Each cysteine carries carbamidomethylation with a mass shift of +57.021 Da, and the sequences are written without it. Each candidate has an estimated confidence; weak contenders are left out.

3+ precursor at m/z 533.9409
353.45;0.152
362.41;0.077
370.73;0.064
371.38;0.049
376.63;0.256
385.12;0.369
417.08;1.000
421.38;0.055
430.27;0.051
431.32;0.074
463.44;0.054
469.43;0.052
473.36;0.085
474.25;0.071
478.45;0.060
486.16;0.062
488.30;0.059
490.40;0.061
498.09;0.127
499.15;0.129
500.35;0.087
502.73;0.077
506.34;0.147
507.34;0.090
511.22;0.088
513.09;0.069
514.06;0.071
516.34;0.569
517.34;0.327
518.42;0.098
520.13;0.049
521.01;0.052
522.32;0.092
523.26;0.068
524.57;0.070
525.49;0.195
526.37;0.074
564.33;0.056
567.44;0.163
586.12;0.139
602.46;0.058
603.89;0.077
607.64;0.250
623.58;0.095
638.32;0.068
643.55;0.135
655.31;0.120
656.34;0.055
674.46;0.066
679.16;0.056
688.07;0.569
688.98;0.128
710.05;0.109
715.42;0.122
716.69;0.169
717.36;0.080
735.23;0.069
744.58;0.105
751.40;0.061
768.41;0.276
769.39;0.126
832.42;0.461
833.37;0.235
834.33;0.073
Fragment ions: 735.23 is y5; 832.42 is y6 +P; 417.08 is y6++; 473.36 is y7++ +L; 586.12 is y9++ +PQ; 643.55 is y10++ +D; 430.27 is b3 +WKD; 655.31 is b5 +PQ; 768.41 is b6 +L; 385.12 is b6++; 717.36 is y5-H2O; 638.32 is b5-NH3; 656.34 is b5 iso1; 769.39 is b6 iso1; 833.37 is y6 iso1
Potential peptides: {"WKDPQLPCTWLR": 0.99}
Molecular formula: C74H110N20O18S
Precursor error: -1.2 ppm
Matched intensity: 36%
Backbone bonds with an ion: 5 of 11
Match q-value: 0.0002
Neutral mass: 1598.801 Da
Residues whose order the peaks leave open: W1-K2, P4-Q5, C8-R12

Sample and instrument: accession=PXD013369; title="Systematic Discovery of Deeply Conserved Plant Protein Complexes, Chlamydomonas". The sample originates from Chlamydomonas reinhardtii. Sample details: run type: fraction series; material: whole cells; fraction: 50. The digest was prepared with trypsin. Method used for fragmentation: CID. Fragment tolerance: 0.5 m/z.